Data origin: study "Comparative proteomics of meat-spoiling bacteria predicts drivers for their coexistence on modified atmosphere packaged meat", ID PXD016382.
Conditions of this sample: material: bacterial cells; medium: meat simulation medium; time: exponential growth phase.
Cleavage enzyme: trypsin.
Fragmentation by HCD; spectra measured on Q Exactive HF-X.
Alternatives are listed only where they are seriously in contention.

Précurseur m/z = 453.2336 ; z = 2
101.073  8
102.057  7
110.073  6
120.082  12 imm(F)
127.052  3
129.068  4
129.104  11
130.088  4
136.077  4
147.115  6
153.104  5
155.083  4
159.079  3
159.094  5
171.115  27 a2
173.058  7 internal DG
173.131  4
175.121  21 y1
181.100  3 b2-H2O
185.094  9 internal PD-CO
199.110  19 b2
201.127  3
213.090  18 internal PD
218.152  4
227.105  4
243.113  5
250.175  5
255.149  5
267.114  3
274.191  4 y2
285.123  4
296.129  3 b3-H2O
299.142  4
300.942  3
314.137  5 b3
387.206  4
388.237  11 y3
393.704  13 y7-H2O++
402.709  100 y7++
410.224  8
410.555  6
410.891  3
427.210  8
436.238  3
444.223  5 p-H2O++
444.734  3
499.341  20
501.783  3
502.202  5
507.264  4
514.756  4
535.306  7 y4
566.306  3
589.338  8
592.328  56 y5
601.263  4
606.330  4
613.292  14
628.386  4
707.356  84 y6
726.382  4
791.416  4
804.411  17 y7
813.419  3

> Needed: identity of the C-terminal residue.
Arginine, i.e. R.

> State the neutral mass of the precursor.
It comes to 904.453 Da, via (m/z − 1.00728) × 2.

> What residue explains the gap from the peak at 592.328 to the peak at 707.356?
They sit 115.028 apart, and that matches aspartate (D) (residue mass 115.027).

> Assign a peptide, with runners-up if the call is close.
- TPDGFNVR, 99%